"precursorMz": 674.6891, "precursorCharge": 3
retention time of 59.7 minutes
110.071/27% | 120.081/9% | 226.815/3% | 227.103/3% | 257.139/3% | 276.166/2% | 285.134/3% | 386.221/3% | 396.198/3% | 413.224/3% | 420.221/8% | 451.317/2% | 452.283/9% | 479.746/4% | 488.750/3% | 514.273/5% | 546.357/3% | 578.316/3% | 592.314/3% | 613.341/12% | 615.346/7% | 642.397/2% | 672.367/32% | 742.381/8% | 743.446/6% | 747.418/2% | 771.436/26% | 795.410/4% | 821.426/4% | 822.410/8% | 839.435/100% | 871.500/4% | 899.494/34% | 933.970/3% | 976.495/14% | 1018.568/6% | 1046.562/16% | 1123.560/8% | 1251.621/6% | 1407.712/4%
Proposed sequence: [+304.2071]-FYGVQFHPEVTHTR, probability 0.99
PTMs: a TMTpro tag on the N-terminus
Calculated mass: 2021.0444 Da
Precursor error: +0.5 ppm
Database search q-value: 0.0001
Order taken from the database: T13-R14
Peak labels:
imm(H)	110.071
imm(F)	120.081
int(PE)	227.103
int(FH-CO)	257.139
y2	276.166
int(FH)	285.134
y3-NH3	396.198
y3	413.224
y7(2+)	420.221
b1	452.283
y8-H2O(2+)	479.746
y8(2+)	488.750
y4	514.273
b7(2+)	592.314
y5	613.341
b2	615.346
b3	672.367
y6	742.381
b4	771.436
y7-H2O	821.426
y7-NH3	822.410
y7	839.435
a5	871.500
b5	899.494
y8	976.495
a6	1018.568
b6	1046.562
y9	1123.560
y10	1251.621
y12	1407.712

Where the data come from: Proteins were proteolysed with trypsin. The instrument in this experiment was Orbitrap Fusion Lumos.